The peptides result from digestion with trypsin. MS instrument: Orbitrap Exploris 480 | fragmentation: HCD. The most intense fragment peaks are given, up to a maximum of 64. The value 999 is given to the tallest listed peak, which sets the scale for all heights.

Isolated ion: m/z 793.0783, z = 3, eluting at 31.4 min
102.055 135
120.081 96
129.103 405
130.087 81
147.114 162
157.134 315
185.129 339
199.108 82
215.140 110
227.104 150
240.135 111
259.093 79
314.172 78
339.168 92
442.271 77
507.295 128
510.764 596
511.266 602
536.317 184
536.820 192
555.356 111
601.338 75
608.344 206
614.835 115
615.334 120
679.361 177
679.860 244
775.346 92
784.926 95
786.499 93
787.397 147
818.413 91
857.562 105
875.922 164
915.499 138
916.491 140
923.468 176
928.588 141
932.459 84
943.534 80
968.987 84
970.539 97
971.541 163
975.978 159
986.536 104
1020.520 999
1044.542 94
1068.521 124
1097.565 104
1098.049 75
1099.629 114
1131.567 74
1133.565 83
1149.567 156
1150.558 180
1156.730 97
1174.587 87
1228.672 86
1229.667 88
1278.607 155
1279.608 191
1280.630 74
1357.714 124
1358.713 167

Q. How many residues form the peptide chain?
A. 20 residues long.

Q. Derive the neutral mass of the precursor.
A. First m/z − 1.00728, then × 3: 2376.213 Da.

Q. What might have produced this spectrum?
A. LAEKLKEMGVEEPEWTNFVK
Conf.: confident, 99%

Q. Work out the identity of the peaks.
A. y1 at 147.114; y4 at 507.295; y5 at 608.344; y7 at 923.468; y8 at 1020.520; y8 2+ at 510.764; y9 at 1149.567; y10 at 1278.607; b2 at 185.129; b3 at 314.172; b4 at 442.271; b5 at 555.356; b8 at 943.534; b10 at 1099.629; b11 at 1228.672; b11 2+ at 614.835; b12 at 1357.714; b12 2+ at 679.361; y1-H2O at 129.103; y1-NH3 at 130.087; a2 at 157.134; precursor-NH3 3+ at 787.397; EP-CO internal at 199.108; EP internal at 227.104; EE internal at 259.093; PEWTNF internal at 775.346; imm(E) at 102.055; imm(F) at 120.081; y8 2+ 13C at 511.266; b11 2+ 13C at 615.334; b12 2+ 13C at 679.860; b11 13C at 1229.667; y10 13C at 1279.608; b12 13C at 1358.713

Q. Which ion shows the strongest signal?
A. It is y8 at m/z 1020.520: the last 8 residues (PEWTNFVK), charge 1+.

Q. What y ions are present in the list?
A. y1, y4, y5, y7, y8, y9 and y10.

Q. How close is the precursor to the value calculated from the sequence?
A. The calculated m/z comes out at 793.0751, for an error of +4.0 ppm.